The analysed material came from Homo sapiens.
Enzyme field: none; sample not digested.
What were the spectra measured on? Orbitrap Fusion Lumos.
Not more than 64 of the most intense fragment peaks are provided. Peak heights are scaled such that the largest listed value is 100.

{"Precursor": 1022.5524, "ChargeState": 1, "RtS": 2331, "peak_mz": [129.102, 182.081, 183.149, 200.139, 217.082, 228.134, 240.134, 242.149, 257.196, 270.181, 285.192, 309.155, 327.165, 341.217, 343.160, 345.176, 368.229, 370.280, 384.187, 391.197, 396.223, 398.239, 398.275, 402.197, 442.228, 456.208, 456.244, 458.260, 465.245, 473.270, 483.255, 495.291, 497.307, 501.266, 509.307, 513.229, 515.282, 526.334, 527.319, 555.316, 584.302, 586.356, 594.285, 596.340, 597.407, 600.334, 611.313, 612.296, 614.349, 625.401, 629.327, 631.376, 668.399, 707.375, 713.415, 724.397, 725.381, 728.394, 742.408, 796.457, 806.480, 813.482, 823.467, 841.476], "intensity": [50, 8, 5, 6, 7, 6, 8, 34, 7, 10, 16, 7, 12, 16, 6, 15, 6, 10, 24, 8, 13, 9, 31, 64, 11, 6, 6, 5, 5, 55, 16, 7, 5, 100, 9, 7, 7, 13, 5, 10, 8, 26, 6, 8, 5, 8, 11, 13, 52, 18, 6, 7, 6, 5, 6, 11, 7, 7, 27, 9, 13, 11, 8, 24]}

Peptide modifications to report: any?
Modifications to report: none.

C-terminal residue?
Tyrosine, symbol Y.

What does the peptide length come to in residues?
It contains 9 residues.

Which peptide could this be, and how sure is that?
SEKGVIQVY (near certain, 99%)

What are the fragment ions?
  182.081 y1
  200.139 internal-QV-CO
  217.082 b2
  228.134 internal-QV
  242.149 internal-IQ
  270.181 internal-GVI
  285.192 internal-KGV
  341.217 internal-VIQ
  345.176 b3
  384.187 b4-H2O
  391.197 y3-H2O
  398.239 internal-GVIQ
  398.275 internal-KGVI
  402.197 b4
  473.270 a5
  483.255 b5-H2O
  501.266 b5
  586.356 a6
  596.340 b6-H2O
  614.349 b6
  724.397 b7-H2O
  725.381 b7-NH3
  742.408 b7
  806.480 y7
  813.482 a8
  823.467 b8-H2O
  841.476 b8

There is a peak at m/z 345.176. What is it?
The ion observed at m/z 345.176 is b3. It represents the first 3 residues (SEK), charge 1+.